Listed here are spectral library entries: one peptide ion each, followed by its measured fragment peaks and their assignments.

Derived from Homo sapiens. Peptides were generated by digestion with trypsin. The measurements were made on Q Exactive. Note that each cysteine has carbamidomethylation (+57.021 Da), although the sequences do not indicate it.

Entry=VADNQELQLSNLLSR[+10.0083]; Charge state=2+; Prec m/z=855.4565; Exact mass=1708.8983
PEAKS
(120.081, 23)
(122.663, 11)
(128.929, 11)
(129.102, 33)
(136.076, 47)
(137.116, 21)
(143.117, 14) a2
(147.113, 21)
(150.245, 14)
(159.092, 18)
(163.338, 13)
(171.113, 18) b2
(178.051, 19)
(199.181, 22)
(201.124, 100) int LS
(210.025, 18)
(225.101, 21)
(227.103, 21)
(229.119, 18)
(245.849, 16)
(272.158, 32) y2
(273.114, 19)
(286.139, 20) b3
(313.308, 17)
(340.187, 23)
(419.346, 20)
(437.568, 22)
(474.197, 21)
(521.675, 20)
(612.362, 24) y5
(699.401, 73) y6
(812.482, 61) y7
(907.451, 28)
(940.545, 82) y8
(1053.619, 91) y9
(1182.666, 38) y10
END
Confidence in the match: 0.99

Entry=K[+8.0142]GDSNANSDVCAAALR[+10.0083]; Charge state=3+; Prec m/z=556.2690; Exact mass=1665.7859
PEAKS
(122.071, 20)
(129.102, 19)
(133.043, 30) imm(C(cam))
(136.076, 32)
(137.116, 25)
(147.115, 16)
(149.117, 14)
(150.066, 12)
(151.132, 13)
(167.092, 74)
(169.134, 19)
(175.119, 22)
(178.053, 16)
(185.127, 70) y1
(250.129, 13)
(280.187, 11)
(298.133, 17)
(298.212, 16) y2
(303.113, 16) int CAA
(369.249, 17) y3
(440.286, 63) y4
(499.253, 16)
(511.244, 12)
(511.321, 82) y5
(533.222, 12)
(581.276, 24) b6
(671.353, 100) y6
(672.873, 12)
(673.352, 15)
(695.321, 11) b7
(727.882, 12)
(770.422, 24) y7
(785.331, 17)
(812.410, 11)
(880.350, 13) b9-NH3
(897.378, 70) b9
(899.428, 16)
(900.452, 25)
(916.376, 21)
(979.425, 12) b10-NH3
END
Confidence in the match: 0.99

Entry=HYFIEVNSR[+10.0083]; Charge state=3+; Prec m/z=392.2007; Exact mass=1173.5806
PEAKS
(84.044, 24) imm(E-H2O)
(86.096, 65) imm(L/I)
(87.055, 6) imm(N)
(102.055, 37) imm(E)
(110.071, 34) imm(H)
(120.081, 21) imm(F)
(120.094, 6)
(122.084, 4)
(133.059, 4)
(136.076, 9) imm(Y)
(137.117, 4)
(149.023, 100)
(167.034, 13)
(167.104, 9)
(173.129, 4)
(183.113, 11)
(185.127, 25) y1
(191.070, 4)
(202.082, 5) int NS
(210.605, 5)
(232.111, 7)
(254.135, 7)
(267.147, 5)
(272.159, 14) y2
(273.135, 18) a2
(301.129, 44) b2
(311.139, 4) int YF
(368.183, 5)
(369.175, 9) y3-NH3
(386.202, 41) y3
(430.187, 64) b3-H2O
(448.198, 29) b3
(485.270, 29) y4
(525.336, 6)
(533.285, 4) a4
(561.283, 8) b4
(596.302, 10) y5-H2O
(597.295, 4)
(614.313, 8) y5
(690.324, 4) b5
END
Confidence in the match: 0.99

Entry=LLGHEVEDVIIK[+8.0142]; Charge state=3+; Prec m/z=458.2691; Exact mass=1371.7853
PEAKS
(102.055, 18) imm(E)
(109.076, 11)
(110.071, 85) imm(H)
(124.087, 11)
(137.104, 59)
(137.116, 69) y1-H2O
(150.066, 15)
(155.127, 100) y1
(167.093, 35)
(178.062, 17)
(181.043, 11)
(195.088, 84)
(198.070, 38)
(199.181, 72) a2
(215.102, 10)
(267.108, 12)
(268.211, 54) y2
(308.172, 26) int LGH
(324.129, 32) int GHE
(344.146, 17) int VED
(367.132, 65)
(381.296, 18) y3
(437.213, 16) int LGHE
(480.360, 13) y4
(536.283, 15)
(545.302, 15) y9++
(550.301, 11) b5
(556.298, 17)
(572.260, 10)
(573.818, 14) y10++
(630.857, 11)
(667.267, 17)
(724.443, 12) y6
(766.335, 14)
(780.349, 16)
(823.501, 13) y7
(879.417, 22)
(952.542, 16) y8
(992.494, 11) b9
(993.499, 15)
END
Confidence in the match: 0.99